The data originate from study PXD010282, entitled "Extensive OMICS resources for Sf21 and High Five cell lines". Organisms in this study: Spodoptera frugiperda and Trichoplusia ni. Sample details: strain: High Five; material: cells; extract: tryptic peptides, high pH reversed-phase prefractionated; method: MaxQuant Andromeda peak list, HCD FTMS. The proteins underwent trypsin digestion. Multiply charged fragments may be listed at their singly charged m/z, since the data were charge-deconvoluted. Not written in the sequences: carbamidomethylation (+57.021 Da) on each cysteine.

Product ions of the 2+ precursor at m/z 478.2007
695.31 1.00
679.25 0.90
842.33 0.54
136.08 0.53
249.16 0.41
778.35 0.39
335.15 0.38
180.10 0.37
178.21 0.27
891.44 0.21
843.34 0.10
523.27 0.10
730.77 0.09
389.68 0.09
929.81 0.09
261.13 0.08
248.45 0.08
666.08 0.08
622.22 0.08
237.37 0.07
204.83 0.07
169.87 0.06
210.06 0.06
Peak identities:
Imm-Y: 136.08
a2: 249.16
y2: 335.15
y5: 622.22
y6: 679.25
y7: 842.33
Best match: LYGGDDCR
Estimated probability: 98%
Modified residues: only the fixed ones | Chemical formula: C38H58N12O15S | Matched intensity: 47% | Cleavages seen: 4 of 7 | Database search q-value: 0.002 | Neutral mass: 954.387 Da